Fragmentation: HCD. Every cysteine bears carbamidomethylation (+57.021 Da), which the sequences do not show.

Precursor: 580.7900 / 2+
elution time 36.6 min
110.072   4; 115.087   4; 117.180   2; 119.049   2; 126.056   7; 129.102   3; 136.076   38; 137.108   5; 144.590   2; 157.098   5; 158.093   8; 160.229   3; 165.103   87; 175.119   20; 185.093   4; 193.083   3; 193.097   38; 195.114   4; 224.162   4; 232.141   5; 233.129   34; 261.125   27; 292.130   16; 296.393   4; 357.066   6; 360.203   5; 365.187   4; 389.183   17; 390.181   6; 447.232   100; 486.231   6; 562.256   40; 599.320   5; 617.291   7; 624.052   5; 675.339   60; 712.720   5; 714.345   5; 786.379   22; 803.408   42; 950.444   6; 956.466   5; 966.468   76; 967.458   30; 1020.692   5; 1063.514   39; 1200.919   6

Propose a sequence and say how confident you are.
PPYQLDSQGR [99%]

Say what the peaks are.
y_4 = 447.232; y_8 = 966.468; y_6 = 675.339; y_7 = 803.408; y_5 = 562.256; y_9 = 1063.514; immonium Y = 136.076; int. PY-CO = 233.129; int. PY = 261.125; y_7-NH3 = 786.379; y_1 = 175.119; int. PYQ = 389.183; int. YQ = 292.130; y_1-NH3 = 158.093; int. PYQLD = 617.291; b_4 = 486.231; b_6 = 714.345; y_2 = 232.141; b_5 = 599.320; y_3 = 360.203; b_2 = 195.114

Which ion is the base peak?
m/z 447.232 is due to y_4, that is, the last 4 residues (SQGR), charge 1+.

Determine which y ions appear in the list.
y1, y2, y3, y4, y5, y6, y7, y8 and y9.